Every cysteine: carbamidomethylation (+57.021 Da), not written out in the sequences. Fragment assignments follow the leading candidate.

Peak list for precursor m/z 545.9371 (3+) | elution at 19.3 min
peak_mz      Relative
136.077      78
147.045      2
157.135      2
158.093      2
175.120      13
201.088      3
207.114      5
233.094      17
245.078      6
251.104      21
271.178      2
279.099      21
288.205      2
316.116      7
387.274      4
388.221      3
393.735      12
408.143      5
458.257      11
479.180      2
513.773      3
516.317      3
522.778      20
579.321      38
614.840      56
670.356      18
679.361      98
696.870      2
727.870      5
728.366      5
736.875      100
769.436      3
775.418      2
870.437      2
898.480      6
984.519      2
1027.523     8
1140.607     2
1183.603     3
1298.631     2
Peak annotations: [(175.120, "y1"), (288.205, "y2"), (387.274, "y3"), (516.317, "y4"), (393.735, "y6++"), (458.257, "y7++"), (522.778, "y8++"), (579.321, "y9++"), (614.840, "y10++"), (679.361, "y11++"), (736.875, "y12++"), (279.099, "b2"), (408.143, "b3"), (479.180, "b4"), (158.093, "y1-NH3"), (271.178, "y2-NH3"), (769.436, "y6-NH3"), (898.480, "y7-NH3"), (1027.523, "y8-NH3"), (513.773, "y8-H2O++"), (1140.607, "y9-NH3"), (670.356, "y11-H2O++"), (727.870, "y12-H2O++"), (728.366, "y12-NH3++"), (251.104, "a2"), (201.088, "int EA"), (245.078, "int DE"), (316.116, "int DEA"), (136.077, "imm. Y")]
ID: YDEALEENREVLR
Chance of being right: 99%
Modifications: none | Chemical formula: C69H110N20O26 | Theoretical neutral mass: 1634.7900 Da | Precursor mass error: -0.3 ppm | Bonds covered: 11 of 12 | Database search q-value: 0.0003 | Measured neutral mass: 1634.789 Da | Order not shown by the fragments: N8-R9

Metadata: Sample origin: Candidatus Kuenenia stuttgartensis. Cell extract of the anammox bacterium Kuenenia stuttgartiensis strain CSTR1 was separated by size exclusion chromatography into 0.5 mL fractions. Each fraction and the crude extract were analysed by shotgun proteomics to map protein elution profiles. Digested with trypsin. The instrument in this experiment was Orbitrap Fusion; ions were fragmented by HCD.